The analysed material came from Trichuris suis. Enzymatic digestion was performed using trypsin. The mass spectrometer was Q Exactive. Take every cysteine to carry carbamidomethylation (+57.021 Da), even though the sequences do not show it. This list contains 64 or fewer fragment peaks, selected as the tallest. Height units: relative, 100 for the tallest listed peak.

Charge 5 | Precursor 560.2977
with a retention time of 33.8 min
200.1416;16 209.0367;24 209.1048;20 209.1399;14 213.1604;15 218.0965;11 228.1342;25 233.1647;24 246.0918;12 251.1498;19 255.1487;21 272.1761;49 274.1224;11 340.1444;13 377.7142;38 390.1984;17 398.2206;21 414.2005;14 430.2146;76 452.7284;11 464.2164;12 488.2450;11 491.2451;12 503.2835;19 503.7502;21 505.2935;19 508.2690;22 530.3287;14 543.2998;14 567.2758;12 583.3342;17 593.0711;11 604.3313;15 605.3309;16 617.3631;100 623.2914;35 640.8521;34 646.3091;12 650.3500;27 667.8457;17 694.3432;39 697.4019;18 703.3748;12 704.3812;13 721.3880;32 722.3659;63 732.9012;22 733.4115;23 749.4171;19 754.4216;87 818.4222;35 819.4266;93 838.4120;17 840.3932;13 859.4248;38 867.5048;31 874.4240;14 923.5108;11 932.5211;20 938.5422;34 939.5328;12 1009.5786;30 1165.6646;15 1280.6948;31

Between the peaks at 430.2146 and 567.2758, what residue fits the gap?
Observed 137.0612, residue mass 137.0589, matched to histidine (H).

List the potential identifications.
INMAHLCIVGSHAIN[Deamidated]GVAALHSEILR (confidence 0.99)

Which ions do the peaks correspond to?
200.1416 is a2; 209.1048 is int(AH); 213.1604 is int(IV); 218.0965 is int(NM-CO); 228.1342 is b2; 246.0918 is int(NM); 251.1498 is int(HL); 274.1224 is int(LC); 340.1444 is int(MAH); 377.7142 is y6^2; 430.2146 is b4; 505.2935 is y9^2; 530.3287 is y4; 567.2758 is b5; 583.3342 is y11^2; 617.3631 is y5; 640.8521 is y12^2; 754.4216 is y6; 840.3932 is b7; 867.5048 is y7; 938.5422 is y8; 1009.5786 is y9; 1165.6646 is y11; 1280.6948 is y12